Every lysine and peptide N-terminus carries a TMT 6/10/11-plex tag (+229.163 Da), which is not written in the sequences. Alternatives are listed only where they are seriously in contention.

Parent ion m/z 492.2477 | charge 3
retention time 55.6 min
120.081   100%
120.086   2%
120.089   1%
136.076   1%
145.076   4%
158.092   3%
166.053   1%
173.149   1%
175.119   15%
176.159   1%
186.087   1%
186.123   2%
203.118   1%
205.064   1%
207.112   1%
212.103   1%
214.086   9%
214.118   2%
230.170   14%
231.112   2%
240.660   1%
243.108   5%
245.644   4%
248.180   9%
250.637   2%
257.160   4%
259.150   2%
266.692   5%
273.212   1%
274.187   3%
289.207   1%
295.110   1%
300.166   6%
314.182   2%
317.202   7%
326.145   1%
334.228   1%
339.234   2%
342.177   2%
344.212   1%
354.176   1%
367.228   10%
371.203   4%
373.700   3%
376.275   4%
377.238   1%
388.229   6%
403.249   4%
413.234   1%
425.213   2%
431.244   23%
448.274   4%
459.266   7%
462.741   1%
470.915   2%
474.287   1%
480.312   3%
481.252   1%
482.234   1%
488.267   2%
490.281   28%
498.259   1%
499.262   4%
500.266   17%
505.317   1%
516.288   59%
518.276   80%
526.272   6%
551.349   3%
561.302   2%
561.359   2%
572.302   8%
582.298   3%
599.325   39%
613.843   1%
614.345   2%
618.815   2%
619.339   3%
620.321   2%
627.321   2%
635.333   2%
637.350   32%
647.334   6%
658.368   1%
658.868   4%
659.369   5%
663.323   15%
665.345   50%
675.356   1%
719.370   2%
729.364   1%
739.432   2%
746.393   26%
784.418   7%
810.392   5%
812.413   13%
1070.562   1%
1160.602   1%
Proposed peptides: {"SNSFFM[+15.9949]GANVR": "almost certain, 99%"}
Modifications: oxidation on M6
Formula: C61[13C]4H100N17[15N]O19S
Precursor error: -1.7 ppm
Explained intensity: 79%
Cleavages seen: 10 of 10
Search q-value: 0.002
Taxon: Drosophila melanogaster
Neutral mass: 1473.721 Da
Residues the ladder does not order: none
Assigned peaks:
- y1, 175.119
- y2, 274.187
- y3, 388.229
- y4, 459.266
- y5, 516.288
- y6, 663.323
- y7, 810.392
- b1, 317.202
- b2, 431.244
- b3, 518.276
- b4, 665.345
- b5, 812.413
- y1-NH3, 158.092
- y2-NH3, 257.160
- y3-NH3, 371.203
- y5-NH3, 499.262
- y6-CH4SO, 599.325
- y7-CH4SO, 746.393
- b2-H2O, 413.234
- b3-H2O, 500.266
- b4-H2O, 647.334
- a1, 289.207
- a2, 403.249
- a3, 490.281
- a4, 637.350
- a5, 784.418
- p-CH4SO^3, 470.915
- int AN, 186.087
- int NV-CO, 186.123
- int M[+15.9949]G, 205.064
- int NV, 214.118
- int GAN, 243.108
- int FM[+15.9949], 295.110
- int GANV, 342.177
- imm(F), 120.081
- whole tag, 230.170

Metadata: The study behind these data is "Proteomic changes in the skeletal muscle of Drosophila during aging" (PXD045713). Taxon: Drosophila melanogaster. Experimental condition: run type: fraction series; strain: w1118; material: thorax (skeletal muscle), male; mixed conditions: age 1 week and 8 weeks; fraction: 3. Protease: trypsin. Fragmentation: HCD; instrument: Orbitrap Fusion.